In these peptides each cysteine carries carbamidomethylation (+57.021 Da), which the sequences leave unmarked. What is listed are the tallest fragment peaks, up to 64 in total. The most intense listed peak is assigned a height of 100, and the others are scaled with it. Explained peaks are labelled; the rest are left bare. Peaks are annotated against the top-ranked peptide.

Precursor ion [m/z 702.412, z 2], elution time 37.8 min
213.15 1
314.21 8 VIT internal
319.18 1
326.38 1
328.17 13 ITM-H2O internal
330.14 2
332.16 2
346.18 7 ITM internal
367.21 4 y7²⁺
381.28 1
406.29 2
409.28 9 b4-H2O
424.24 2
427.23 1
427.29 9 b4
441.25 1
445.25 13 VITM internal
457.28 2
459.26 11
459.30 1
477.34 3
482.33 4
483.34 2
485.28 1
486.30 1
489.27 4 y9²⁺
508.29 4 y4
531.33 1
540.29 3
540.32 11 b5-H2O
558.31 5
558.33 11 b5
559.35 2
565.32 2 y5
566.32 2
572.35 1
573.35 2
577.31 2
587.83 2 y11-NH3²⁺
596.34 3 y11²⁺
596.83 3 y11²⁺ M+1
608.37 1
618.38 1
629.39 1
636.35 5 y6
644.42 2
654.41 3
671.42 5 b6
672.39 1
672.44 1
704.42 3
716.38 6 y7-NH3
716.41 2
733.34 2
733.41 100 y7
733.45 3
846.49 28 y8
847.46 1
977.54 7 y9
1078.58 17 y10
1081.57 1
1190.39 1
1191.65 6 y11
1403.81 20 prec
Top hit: IVITMLPAGPHVR
Assignment confidence: very high, 99%
Calculated mass: 1402.8119 Da; Bond coverage: 8 of 12; Order not fixed by the main ion series: I1-V2, P10-R13

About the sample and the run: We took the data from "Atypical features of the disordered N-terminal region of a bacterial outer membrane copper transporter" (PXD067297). Sample organism: Caulobacter vibrioides NA1000. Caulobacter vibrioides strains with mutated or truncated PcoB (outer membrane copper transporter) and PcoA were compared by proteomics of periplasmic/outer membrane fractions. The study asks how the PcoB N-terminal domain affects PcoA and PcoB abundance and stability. Recorded for this sample: strain: NA1000; medium: PYE. Proteins were proteolysed with trypsin. The data come from timsTOF Pro.